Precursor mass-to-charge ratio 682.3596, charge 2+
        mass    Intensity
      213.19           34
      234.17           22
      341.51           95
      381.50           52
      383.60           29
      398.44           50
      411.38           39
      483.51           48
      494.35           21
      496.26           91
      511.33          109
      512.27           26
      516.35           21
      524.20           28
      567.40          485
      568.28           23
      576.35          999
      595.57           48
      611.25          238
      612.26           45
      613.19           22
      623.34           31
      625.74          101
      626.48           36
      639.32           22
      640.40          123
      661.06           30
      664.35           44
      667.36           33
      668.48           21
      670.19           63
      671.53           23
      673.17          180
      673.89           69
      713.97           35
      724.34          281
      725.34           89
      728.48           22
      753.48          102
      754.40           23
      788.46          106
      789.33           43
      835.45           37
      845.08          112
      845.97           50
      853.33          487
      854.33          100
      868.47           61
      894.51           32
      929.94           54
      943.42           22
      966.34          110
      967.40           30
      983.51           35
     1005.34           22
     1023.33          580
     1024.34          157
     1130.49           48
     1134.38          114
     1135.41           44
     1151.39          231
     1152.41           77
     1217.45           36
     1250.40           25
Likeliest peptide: IVQGLELDDFSK [near certain, 99%]
Formula: C61H98N14O21
Monoisotopic mass: 1362.7031 Da
Share of listed intensity explained: 77%
Source protein: Malate dehydrogenase (BEMITA_LOCUS5247, A0A7S5HG12)
Protein positions: 298-309
Residues the ladder does not order: none
Annotation:
- y(2), 234.17
- y(4), 496.26
- y(5), 611.25
- y(6), 724.34
- y(7), 853.33
- y(8), 966.34
- y(9), 1023.33
- y(10), 1151.39
- y(10)++, 576.35
- y(11)++, 625.74
- b(2), 213.19
- b(5), 511.33
- b(6), 640.40
- b(7), 753.48
- b(8), 868.47
- b(9), 983.51
- b(10), 1130.49
- b(11), 1217.45
- y(7)-H2O, 835.45
- y(10)-H2O++, 567.40
- b(5)-NH3, 494.35
- b(6)-NH3, 623.34
- prec-H2O++, 673.17
- y(5) 13C, 612.26
- y(6) 13C, 725.34
- b(7) 13C, 754.40
- y(7) 13C, 854.33
- y(8) 13C, 967.40
- y(9) 13C, 1024.34
- y(10) 13C, 1152.41

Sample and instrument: The sample was sourced from Bemisia tabaci. Sample conditions: material: whole adult insects; medium: cotton seedlings. Enzymatic digestion was performed using trypsin. These spectra were measured on LTQ Orbitrap Velos. Fragment masses are of low resolution, good to about 0.5 m/z.